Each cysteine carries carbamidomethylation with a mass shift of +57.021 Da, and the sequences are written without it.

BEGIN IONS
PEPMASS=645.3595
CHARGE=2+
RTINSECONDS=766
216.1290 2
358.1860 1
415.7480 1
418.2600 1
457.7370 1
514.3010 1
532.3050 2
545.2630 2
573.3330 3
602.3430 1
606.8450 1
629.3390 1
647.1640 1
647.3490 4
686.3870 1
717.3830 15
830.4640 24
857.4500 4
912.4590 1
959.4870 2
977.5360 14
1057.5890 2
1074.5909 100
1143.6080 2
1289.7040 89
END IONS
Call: SKPFIANNSLAK
Conf.: 99%
PTMs: none | Calculated monoisotopic mass: 1288.7139 Da | Share of listed intensity explained: 92% | Cleavages seen: 8 of 11 | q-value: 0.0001 | Source protein: CENP-V/GFA domain-containing protein (PDIGIT_LOCUS9415, A0A9W4XLF9) | Protein positions: 11-22 | Residues whose order the peaks leave open: S1-K2, A6-N7, L10-A11
What each peak is:
| m/z | ion |
|---|---|
| 418.2600 | y4+ |
| 532.3050 | y5+ |
| 717.3830 | y7+ |
| 830.4640 | y8+ |
| 977.5360 | y9+ |
| 1074.5909 | y10+ |
| 216.1290 | b2+ |
| 573.3330 | b5+ |
| 959.4870 | b9+ |
| 1143.6080 | b11+ |
| 514.3010 | y5-H2O+ |
| 1289.7040 | parent+ |

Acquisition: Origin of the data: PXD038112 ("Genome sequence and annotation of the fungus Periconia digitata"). The sample under study is from Periconia digitata. Conditions of this sample: strain: Y3 (CNCM I-4278); material: mycelium. The proteins underwent trypsin digestion. Instrument = timsTOF Pro.